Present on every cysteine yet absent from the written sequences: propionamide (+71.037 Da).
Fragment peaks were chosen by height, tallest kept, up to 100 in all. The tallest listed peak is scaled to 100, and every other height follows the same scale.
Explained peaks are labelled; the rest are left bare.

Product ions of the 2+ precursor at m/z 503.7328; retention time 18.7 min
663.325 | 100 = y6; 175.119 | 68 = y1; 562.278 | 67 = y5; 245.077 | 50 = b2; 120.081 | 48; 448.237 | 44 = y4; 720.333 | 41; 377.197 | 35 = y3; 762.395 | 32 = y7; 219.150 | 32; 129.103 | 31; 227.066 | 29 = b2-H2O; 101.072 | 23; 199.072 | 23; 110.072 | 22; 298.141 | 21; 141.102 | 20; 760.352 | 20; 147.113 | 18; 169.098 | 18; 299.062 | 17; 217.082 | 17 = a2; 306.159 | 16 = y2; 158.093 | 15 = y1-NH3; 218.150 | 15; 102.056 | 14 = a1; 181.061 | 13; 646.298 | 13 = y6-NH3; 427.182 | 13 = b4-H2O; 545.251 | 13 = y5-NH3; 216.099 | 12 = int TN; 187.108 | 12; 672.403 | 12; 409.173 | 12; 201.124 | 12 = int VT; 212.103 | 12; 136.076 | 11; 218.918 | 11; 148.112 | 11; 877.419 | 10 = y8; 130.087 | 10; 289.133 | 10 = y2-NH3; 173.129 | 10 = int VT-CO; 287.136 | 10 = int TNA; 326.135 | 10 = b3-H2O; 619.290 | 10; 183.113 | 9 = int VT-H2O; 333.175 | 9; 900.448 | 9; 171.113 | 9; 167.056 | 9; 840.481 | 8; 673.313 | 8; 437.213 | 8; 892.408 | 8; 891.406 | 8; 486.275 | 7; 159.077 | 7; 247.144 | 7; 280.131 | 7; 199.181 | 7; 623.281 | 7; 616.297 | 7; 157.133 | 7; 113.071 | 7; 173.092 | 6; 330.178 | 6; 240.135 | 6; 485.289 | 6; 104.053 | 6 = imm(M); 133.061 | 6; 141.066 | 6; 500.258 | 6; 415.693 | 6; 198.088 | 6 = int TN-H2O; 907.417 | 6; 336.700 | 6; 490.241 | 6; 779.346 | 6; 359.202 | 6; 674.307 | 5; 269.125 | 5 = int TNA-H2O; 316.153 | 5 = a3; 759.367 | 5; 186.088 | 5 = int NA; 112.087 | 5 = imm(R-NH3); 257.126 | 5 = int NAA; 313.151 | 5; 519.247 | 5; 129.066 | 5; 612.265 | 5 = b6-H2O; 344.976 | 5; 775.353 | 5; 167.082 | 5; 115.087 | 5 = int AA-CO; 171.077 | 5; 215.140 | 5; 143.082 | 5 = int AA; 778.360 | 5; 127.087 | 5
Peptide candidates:
* EDVTNAAMR [probable, 90%]
Modified residues: none
Molecular formula: C39H67N13O16S
Monoisotopic mass: 1005.4549 Da
Mass error: -3.9 ppm
Observed mass: 1005.451 Da
Likely interfering peptide: IGNTEMPSR/2 at m/z 502.75, with b2 171.113, y3 359.202, y4 490.241, y5 619.290, y6 720.333, y8 891.406

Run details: Peptides were produced with trypsin as the protease. Data were collected on Q Exactive.